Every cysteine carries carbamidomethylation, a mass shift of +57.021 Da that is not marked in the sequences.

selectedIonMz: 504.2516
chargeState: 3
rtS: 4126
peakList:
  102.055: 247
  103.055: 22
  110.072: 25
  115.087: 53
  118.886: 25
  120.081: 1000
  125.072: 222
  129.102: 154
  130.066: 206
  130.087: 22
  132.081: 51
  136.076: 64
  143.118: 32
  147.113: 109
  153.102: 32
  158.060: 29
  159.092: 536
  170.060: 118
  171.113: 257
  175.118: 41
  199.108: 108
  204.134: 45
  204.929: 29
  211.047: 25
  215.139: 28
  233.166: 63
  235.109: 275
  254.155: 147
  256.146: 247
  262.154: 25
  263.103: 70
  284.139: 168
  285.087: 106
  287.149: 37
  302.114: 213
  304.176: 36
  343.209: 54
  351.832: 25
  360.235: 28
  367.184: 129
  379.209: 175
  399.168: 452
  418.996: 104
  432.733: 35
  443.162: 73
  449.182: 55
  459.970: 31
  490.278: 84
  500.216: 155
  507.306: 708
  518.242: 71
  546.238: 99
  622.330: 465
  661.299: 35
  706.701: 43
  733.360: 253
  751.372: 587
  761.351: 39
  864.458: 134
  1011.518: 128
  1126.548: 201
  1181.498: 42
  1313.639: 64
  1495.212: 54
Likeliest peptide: TPWDFLEDFRGK, very strong, 99%
Mods: none
Monoisotopic mass: 1509.7252 Da
Share of listed intensity explained: 77%
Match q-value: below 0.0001
Order not shown by the fragments: T1-P2
Fragment matches: imm(E) at 102.055 | imm(F) at 120.081 | y1-H2O at 129.102 | y1-NH3 at 130.087 | y1 at 147.113 | imm(W) at 159.092 | a2 at 171.113 | b2 at 199.108 | y2 at 204.134 | DF-CO internal at 235.109 | y4++ at 254.155 | PW-CO internal at 256.146 | DF internal at 263.103 | PW internal at 284.139 | WD internal at 302.114 | FR internal at 304.176 | y3-NH3 at 343.209 | y3 at 360.235 | PWD internal at 399.168 | y7++ at 432.733 | WDF internal at 449.182 | y4-NH3 at 490.278 | b4 at 500.216 | y4 at 507.306 | PWDF internal at 546.238 | y5 at 622.330 | y6-H2O at 733.360 | y6 at 751.372 | y7 at 864.458 | y8 at 1011.518 | y9 at 1126.548

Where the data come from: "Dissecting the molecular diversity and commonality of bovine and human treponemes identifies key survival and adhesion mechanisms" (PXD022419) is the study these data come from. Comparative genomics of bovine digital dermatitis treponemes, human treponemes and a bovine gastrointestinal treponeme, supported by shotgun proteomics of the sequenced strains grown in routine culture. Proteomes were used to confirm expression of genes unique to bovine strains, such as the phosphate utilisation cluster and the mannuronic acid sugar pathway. Recorded for this sample: material: cell pellet. The sample was digested using trypsin. Acquisition was done on Q Exactive.